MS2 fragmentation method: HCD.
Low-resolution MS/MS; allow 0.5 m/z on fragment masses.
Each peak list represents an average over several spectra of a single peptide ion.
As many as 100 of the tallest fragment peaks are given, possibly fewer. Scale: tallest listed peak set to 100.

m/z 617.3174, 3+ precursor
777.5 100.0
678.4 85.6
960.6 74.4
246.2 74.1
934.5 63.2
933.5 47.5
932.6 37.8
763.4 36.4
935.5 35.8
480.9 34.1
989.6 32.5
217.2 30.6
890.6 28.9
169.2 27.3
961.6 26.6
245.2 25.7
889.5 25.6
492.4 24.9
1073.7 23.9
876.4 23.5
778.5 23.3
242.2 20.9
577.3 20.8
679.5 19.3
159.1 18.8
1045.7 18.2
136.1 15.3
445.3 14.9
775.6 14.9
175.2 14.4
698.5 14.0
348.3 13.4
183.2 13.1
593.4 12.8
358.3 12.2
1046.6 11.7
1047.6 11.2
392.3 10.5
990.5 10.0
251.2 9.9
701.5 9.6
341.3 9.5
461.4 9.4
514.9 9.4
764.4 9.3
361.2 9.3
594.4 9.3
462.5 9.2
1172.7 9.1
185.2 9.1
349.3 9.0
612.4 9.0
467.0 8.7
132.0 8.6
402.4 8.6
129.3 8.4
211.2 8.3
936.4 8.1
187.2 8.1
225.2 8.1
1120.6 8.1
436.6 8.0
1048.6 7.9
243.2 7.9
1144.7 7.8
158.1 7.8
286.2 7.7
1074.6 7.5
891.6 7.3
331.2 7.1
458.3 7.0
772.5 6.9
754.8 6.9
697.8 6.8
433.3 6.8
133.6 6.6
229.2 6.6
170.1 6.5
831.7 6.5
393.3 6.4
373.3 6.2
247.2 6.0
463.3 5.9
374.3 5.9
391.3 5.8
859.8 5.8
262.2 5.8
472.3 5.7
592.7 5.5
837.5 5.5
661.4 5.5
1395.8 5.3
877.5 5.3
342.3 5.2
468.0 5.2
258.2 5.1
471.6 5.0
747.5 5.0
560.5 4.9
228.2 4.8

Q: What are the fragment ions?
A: 777.5 = y_6, 678.4 = y_5, 960.6 = b_9, 246.2 = y_2 or b_3, 480.9 = b_9^2, 890.6 = y_7, 889.5 = b_8, 492.4 = y_4, 1073.7 = b_10, 778.5 = y_6+i, 679.5 = y_5+i, 159.1 = imm(W), 136.1 = imm(Y), 445.3 = b_8^2, 775.6 = b_7, 175.2 = y_1, 361.2 = y_3, 1172.7 = b_11, 612.4 = b_6, 402.4 = b_4, 436.6 = b_8-18^2, 158.1 = y_1-17, 1074.6 = b_10+i, 891.6 = y_7+i, 831.7 = y_14^2, 661.4 = y_5-17

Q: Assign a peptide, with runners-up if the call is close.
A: STGRPLYNAIVWMDAR (secure)

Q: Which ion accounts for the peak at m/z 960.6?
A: Peak m/z 960.6 -> b_9: the first 9 residues (STGRPLYNA), charge 1+.